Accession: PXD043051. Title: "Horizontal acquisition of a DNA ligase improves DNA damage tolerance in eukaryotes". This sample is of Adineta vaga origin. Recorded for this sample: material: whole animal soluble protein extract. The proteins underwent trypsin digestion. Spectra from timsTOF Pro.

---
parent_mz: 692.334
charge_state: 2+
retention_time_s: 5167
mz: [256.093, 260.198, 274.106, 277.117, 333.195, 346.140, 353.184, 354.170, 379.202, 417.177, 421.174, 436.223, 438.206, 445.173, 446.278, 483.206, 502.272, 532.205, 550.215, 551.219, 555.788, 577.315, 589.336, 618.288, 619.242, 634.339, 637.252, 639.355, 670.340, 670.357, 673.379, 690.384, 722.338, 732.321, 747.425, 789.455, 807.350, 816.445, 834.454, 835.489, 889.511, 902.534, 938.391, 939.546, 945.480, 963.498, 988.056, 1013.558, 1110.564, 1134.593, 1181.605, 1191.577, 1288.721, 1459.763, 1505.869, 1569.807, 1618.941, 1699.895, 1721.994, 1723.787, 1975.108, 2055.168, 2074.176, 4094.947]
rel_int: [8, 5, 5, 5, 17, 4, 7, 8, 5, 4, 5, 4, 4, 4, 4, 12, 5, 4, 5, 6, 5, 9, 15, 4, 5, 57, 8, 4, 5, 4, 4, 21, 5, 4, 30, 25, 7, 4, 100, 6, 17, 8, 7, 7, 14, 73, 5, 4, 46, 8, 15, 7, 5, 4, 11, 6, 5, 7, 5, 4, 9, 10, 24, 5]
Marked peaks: 256.09 -> b3-H2O | 274.11 -> b3 | 277.12 -> int FE | 333.20 -> y2 | 421.17 -> b4 | 446.28 -> y3 | 532.21 -> b5-H2O | 550.22 -> b5 | 555.79 -> y9++ | 577.32 -> y4 | 619.24 -> b6-H2O | 634.34 -> y5 | 637.25 -> b6 | 732.32 -> b7-H2O | 747.43 -> y6 | 807.35 -> b8 | 816.45 -> y7-H2O | 834.45 -> y7 | 938.39 -> b9 | 945.48 -> y8-H2O | 963.50 -> y8 | 1110.56 -> y9 | 1181.61 -> y10
Match: DSAFESLGMLWK (confidence 99%)
Modifications: none
Formula: C63H94N14O19S
Bonds covered: 9 of 11
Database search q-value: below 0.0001
Observed mass: 1382.653 Da
Order not fixed by the main ion series: D1-S2, W11-K12